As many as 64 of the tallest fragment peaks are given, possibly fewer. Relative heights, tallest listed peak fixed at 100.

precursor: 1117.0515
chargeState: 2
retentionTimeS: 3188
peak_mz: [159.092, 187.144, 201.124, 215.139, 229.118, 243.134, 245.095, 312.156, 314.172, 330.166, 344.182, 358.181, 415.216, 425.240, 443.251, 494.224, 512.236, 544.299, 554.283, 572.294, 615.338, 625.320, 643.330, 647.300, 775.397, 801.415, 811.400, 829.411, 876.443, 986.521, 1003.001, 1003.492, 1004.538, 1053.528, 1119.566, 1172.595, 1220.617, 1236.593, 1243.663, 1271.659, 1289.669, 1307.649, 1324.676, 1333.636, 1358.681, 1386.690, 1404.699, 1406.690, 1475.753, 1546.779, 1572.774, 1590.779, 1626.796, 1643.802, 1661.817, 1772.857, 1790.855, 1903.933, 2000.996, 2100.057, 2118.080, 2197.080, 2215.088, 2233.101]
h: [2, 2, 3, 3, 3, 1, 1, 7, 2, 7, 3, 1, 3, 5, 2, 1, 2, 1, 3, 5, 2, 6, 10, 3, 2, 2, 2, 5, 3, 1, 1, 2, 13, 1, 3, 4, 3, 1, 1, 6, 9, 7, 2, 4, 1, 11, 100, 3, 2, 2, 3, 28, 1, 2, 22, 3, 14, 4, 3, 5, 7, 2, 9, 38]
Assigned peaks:
m/z 647.300: y5
m/z 775.397: y6
m/z 876.443: y7
m/z 1004.538: y8
m/z 1119.566: y9
m/z 1220.617: y10
m/z 1307.649: y11
m/z 1404.699: y12
m/z 1590.779: y13
m/z 1661.817: y14
m/z 1790.855: y15
m/z 1903.933: y16
m/z 1003.001: y17++
m/z 2118.080: y18
m/z 229.118: b2
m/z 330.166: b3
m/z 443.251: b4
m/z 572.294: b5
m/z 643.330: b6
m/z 829.411: b7
m/z 2000.996: b17
m/z 2100.057: b18
m/z 986.521: y8-H2O
m/z 1386.690: y12-H2O
m/z 1572.774: y13-H2O
m/z 1643.802: y14-H2O
m/z 1772.857: y15-H2O
m/z 312.156: b3-H2O
m/z 425.240: b4-H2O
m/z 554.283: b5-H2O
m/z 625.320: b6-H2O
m/z 811.400: b7-H2O
m/z 201.124: a2
m/z 544.299: a5
m/z 615.338: a6
m/z 801.415: a7
m/z 2233.101: p
m/z 187.144: internal LT-CO
m/z 215.139: internal LT
m/z 243.134: internal LE
m/z 314.172: internal LEA
m/z 344.182: internal TLE
m/z 159.092: Imm-W
First choice: DLTLEAWPSTDKTKREEVD
Confidence in the match: high, 99%
Formula: C96H153N25O36; Precursor mass error: -1.1 ppm; Intensity explained: 85%; Bond coverage: 16 of 18; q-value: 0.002; Protein match: Amelogenin, X isoform (AMELX, Q99217); Location: 173-191; Species: Homo sapiens; Observed mass: 2232.088 Da; Stretches of unproven order: R15-E17

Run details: The material is from Homo sapiens. Recorded for this sample: material: tooth enamel (archaeological remains). Digestion protocol: none (no protease). These spectra were measured on Q Exactive.